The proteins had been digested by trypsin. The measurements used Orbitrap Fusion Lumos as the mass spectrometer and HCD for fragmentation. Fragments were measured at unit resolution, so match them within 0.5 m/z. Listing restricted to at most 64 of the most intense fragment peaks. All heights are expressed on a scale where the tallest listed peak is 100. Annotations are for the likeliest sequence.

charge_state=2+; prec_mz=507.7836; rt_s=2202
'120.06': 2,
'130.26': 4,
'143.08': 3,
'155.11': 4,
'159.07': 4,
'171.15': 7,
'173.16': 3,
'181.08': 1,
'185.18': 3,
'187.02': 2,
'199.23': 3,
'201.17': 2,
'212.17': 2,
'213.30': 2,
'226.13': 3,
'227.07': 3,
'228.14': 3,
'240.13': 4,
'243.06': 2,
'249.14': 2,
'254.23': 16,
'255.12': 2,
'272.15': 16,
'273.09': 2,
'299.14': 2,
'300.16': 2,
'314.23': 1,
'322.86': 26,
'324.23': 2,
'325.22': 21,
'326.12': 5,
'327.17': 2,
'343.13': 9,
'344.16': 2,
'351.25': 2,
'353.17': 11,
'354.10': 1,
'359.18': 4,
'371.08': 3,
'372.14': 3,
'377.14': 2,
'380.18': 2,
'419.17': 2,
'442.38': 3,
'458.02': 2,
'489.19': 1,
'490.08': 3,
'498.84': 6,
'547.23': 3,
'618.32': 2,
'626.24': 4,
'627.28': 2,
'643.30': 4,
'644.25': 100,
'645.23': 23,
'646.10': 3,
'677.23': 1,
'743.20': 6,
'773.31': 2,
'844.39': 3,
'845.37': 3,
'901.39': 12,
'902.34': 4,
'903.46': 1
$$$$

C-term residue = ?
R (arginine).

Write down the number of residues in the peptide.
9 residues.

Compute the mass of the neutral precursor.
That works out to 1013.553 Da: (m/z − 1.00728) × 2.

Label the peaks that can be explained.
185.18	y1
419.17	y3
547.23	y4
644.25	y5
322.86	y5++
844.39	y7
901.39	y8
171.15	b2
371.08	b4
626.24	y5-H2O
353.17	b4-H2O
143.08	a2
343.13	a4
254.23	b3-H2O or y2-H2O
272.15	y2 or b3
498.84	p-H2O++
120.06	immonium F
354.10	b4-H2O isotope
645.23	y5 isotope
902.34	y8 isotope

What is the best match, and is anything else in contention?
LGTVPQFSR[+10.0083] - confident, 98%

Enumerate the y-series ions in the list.
y1, y3, y4, y5, y7 and y8.

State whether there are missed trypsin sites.
Missed cleavages: none.

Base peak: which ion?
Peak m/z 644.25 -> y5: the last 5 residues (PQFSR), charge 1+.